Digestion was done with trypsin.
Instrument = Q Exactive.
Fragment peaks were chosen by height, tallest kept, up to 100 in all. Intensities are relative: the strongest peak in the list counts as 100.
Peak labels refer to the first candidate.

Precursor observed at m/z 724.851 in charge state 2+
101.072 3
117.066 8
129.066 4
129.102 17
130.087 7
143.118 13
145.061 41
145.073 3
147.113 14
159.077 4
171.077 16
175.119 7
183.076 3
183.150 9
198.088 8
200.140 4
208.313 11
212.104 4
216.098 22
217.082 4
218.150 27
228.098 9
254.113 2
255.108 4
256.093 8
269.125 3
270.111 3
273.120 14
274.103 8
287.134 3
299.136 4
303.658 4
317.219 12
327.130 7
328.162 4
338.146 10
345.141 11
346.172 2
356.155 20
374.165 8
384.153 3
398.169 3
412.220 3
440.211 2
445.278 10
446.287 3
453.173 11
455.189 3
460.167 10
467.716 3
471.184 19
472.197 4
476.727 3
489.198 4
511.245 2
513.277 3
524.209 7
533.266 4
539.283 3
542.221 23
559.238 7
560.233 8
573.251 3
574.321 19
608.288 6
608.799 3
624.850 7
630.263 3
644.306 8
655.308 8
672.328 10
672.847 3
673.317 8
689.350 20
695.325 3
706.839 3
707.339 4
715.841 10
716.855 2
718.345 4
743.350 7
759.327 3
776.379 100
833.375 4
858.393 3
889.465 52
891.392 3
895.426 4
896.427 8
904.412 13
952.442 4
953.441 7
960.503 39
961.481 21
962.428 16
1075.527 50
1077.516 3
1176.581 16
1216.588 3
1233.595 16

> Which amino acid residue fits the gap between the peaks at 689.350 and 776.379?
Gap of 87.029 observed, consistent with residue mass 87.032 for serine (S).

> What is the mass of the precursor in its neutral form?
Neutral mass = 2 × (m/z − 1.00728) = 1447.687 Da.

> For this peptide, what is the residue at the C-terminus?
It is lysine (K).

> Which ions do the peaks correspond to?
776.379 y(7)+, 889.465 y(8)+, 1075.527 y(10)+, 145.061 b(2)+, 960.503 y(9)+, 218.150 y(2)+, 542.221 b(7)-H2O+, 216.098 b(3)+, 356.155 b(5)-H2O+, 689.350 y(6)+, 471.184 b(6)-H2O+, 574.321 y(5)+, 129.102 y(1)-H2O+, 1176.581 y(11)+, 1233.595 y(12)+, 147.113 y(1)+, 273.120 b(4)+, 317.219 y(3)+, 345.141 int(AGTD), 715.841 parent-H2O++, 672.328 y(6)-NH3+, 460.167 int(SDEQ), 445.278 y(4)+, 274.103 int(GTD), 256.093 int(GTD-H2O), 560.233 b(7)+, 374.165 b(5)+, 655.308 b(8)-H2O+, 117.066 a(2)+, 198.088 b(3)-H2O+, 644.306 y(13)-NH3++, 673.317 b(8)+, 130.087 y(1)-NH3+, 159.077 int(GT), 217.082 int(TD), 200.140 y(2)-H2O+, 129.066 int(GA), 489.198 b(6)+, 255.108 b(4)-H2O+, 287.134 int(GAGT), 101.072 imm. Q, 346.172 a(5)+

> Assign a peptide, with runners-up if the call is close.
SGAGTDALSDEQVAK 99%

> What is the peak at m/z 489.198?
The peak at m/z 489.198 belongs to b(6)+, i.e. the first 6 residues (SGAGTD), charge 1+.

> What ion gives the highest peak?
Peak at m/z 776.379, assigned y(7)+: the last 7 residues (SDEQVAK), charge 1+.